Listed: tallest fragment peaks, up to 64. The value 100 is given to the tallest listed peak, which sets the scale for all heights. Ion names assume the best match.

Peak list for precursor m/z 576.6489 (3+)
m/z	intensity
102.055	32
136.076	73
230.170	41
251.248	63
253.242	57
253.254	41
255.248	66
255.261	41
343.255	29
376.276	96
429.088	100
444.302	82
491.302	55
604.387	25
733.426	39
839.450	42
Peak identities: 376.276 -> y(1) +K(tmt), 491.302 -> y(2) +D, 604.387 -> y(3) +L, 733.426 -> y(4) +E, 343.255 -> b(1) +(tmt)-I, 444.302 -> b(2) +T, 102.055 -> imm E, 136.076 -> imm Y, 230.170 -> cleaved tag
Candidates:
* (tmt)-ITMYEQELDK(tmt) - 99%
Modifications: a TMT 6/10/11-plex tag on the N-terminus and a TMT 6/10/11-plex tag on K10; Chemical formula: C71[13C]8H128N14[15N]2O24S; Precursor error: +1.8 ppm; Bond coverage: 6 of 9; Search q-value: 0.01

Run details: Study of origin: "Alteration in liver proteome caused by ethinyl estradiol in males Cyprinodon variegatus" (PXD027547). The sample derives from Cyprinodon variegatus. Proteolysis was carried out with trypsin. Spectra from LTQ Orbitrap Elite.